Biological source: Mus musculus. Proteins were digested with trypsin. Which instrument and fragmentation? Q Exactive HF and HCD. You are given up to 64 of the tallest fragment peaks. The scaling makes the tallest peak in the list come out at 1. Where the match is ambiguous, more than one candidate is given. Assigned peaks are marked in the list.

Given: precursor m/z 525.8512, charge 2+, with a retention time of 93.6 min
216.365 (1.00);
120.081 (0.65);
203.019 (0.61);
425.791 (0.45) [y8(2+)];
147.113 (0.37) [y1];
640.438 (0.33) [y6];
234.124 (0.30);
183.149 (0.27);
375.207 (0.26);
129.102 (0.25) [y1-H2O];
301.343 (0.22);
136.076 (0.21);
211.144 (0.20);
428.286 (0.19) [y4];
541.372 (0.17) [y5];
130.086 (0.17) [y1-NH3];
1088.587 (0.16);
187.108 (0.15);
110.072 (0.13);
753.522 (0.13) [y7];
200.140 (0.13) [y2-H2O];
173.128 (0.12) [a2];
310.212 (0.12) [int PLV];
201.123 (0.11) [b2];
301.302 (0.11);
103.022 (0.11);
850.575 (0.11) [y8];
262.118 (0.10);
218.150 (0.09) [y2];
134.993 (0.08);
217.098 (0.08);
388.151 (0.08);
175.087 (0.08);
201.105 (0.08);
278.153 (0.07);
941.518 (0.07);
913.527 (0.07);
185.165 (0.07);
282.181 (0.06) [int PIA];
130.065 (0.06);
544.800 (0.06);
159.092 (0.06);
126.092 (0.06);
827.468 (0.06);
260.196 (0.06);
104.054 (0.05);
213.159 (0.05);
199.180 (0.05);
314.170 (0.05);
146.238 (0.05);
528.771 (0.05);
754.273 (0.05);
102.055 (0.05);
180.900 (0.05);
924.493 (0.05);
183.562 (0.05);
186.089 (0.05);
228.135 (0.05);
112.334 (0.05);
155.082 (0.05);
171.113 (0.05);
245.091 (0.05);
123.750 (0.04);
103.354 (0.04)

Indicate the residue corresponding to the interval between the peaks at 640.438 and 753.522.
The gap equals 113.084 and corresponds to leucine or isoleucine (L/I), which has a residue mass of 113.084.

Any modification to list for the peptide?
Modifications to report: none.

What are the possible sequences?
LSPLVLPIAK
How sure: firm

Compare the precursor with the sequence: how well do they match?
theoretical_mz=525.8497; error=+2.8 ppm.

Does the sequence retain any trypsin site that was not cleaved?
None were missed.

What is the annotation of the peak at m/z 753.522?
At m/z 753.522: y7, corresponding to the last 7 residues (LVLPIAK), charge 1+.

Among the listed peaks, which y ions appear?
y1, y2, y4, y5, y6, y7 and y8.